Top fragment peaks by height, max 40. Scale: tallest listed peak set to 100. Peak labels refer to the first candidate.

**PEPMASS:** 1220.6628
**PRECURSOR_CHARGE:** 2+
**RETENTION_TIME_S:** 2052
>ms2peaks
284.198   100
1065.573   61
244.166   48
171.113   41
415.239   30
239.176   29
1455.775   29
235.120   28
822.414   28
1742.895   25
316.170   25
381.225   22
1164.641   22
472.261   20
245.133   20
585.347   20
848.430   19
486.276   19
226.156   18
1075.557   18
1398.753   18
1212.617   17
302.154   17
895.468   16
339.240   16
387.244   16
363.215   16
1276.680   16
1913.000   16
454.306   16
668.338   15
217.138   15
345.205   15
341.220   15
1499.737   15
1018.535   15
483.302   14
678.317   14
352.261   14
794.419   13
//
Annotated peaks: 244.166: y(2) | 381.225: y(3) | 668.338: y(6) | 895.468: y(8) | 1065.573: y(10) | 1164.641: y(11) | 1398.753: y(13) | 1455.775: y(14) | 1742.895: y(17) | 1913.000: y(19) | 171.113: b(2) | 284.198: b(3) | 415.239: b(4) | 585.347: b(6) | 1276.680: b(13) | 226.156: y(2)-H2O | 363.215: y(3)-H2O | 387.244: a(4) | 217.138: LM-CO internal | 235.120: PH internal | 245.133: LM internal | 302.154: MLG internal | 316.170: ALM internal | 341.220: LVQ internal
Assignment: VALMLGIGTEGPHVGLVQASEHPK (very strong, 99%)
Formula: C108H178N30O32S
Explained intensity: 70%
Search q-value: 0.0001
From protein: Cochlin (COCH, P84552)
Location: 191-214
Observed mass: 2439.311 Da
Order not fixed by the main ion series: V1-A2, G8-E10, P12-H13, G15-L16, V17-Q18, A19-E21, P23-K24

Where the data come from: Organisms in this study: Rattus norvegicus and Cavia porcellus. Experimental condition: run type: fraction series; material: cochlea (whole tissue); health: healthy; extract: SDS-PAGE in-gel trypsin digest; fraction: gel slice 4. The proteins were cleaved with trypsin. The measurements used Q Exactive as the mass spectrometer and HCD for fragmentation.